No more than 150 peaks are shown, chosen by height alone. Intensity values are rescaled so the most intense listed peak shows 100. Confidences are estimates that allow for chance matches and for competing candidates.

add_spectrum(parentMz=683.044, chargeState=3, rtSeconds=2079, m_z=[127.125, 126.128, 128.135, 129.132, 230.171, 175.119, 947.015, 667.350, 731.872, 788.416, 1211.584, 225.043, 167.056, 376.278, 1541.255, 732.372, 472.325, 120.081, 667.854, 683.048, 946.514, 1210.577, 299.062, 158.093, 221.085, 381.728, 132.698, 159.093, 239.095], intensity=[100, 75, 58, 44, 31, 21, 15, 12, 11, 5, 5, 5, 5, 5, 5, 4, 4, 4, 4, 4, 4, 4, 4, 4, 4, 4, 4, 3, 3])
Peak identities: [(126.128, "tag reporter"), (127.125, "tag reporter"), (128.135, "tag reporter"), (129.132, "tag reporter"), (158.093, "y1-NH3"), (175.119, "y1"), (230.171, "intact tag"), (472.325, "y4"), (667.350, "b7++"), (667.854, "b7++ isotope"), (683.048, "p+++"), (731.872, "b8++"), (732.372, "b8++ isotope"), (788.416, "b9++")]
Proposed peptides:
- [TMT6plex]-EK[TMT6plex]ETEEEELILAR: very likely
Share of listed intensity explained: 84%; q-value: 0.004; Protein: Complement C3 (c3a.2, Q3MU74); Protein positions: 732-744; Species: Danio rerio

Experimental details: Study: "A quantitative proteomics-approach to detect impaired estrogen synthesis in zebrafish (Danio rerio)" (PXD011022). Source organism: Danio rerio. Recorded for this sample: material: liver; time: 21 days exposure. The proteins were cleaved with trypsin. MS/MS acquired on Q Exactive.